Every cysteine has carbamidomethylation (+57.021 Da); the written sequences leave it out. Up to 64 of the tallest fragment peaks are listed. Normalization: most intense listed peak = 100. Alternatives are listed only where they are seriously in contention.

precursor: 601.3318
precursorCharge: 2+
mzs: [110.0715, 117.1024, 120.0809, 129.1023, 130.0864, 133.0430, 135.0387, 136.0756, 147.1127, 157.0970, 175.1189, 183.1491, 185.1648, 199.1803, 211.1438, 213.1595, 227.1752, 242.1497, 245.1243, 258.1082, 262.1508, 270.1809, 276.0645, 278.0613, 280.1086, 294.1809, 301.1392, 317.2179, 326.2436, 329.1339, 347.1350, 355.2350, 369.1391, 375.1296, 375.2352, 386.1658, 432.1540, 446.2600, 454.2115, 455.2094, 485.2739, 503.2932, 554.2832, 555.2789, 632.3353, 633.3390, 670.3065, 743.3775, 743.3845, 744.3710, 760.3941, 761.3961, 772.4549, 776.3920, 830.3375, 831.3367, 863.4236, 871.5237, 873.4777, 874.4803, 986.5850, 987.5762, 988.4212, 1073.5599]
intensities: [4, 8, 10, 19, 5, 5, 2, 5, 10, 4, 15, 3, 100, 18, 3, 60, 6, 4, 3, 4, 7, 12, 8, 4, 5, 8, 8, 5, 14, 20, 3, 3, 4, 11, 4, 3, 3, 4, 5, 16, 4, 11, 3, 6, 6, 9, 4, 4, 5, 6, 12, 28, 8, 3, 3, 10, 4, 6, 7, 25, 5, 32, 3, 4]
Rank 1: RARWEQISR (confidence 0.85)
Modified residues: none
Formula: C51H84N20O14
Precursor error: +1.2 ppm
Backbone bonds with an ion: 5 of 8
Neutral mass: 1200.649 Da
Residues the ladder does not order: R1-W4
Ion assignments:
- 175.12: y_1+
- 262.15: y_2+
- 375.24: y_3+
- 503.29: y_4+
- 632.34: y_5+
- 245.12: y_2-NH3+

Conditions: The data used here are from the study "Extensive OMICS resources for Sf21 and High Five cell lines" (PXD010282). The study covers Spodoptera frugiperda and Trichoplusia ni. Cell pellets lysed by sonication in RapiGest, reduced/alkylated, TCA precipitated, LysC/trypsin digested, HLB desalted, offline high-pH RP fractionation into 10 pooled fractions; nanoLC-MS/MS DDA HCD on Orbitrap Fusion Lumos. Recorded for this sample: strain: Sf21; material: cells; extract: tryptic peptides, high pH reversed-phase prefractionated; method: MaxQuant Andromeda peak list, HCD FTMS. Peptides were generated by digestion with trypsin. Processing: isotope clusters collapsed and converted to charge 1; other peaks left as measured.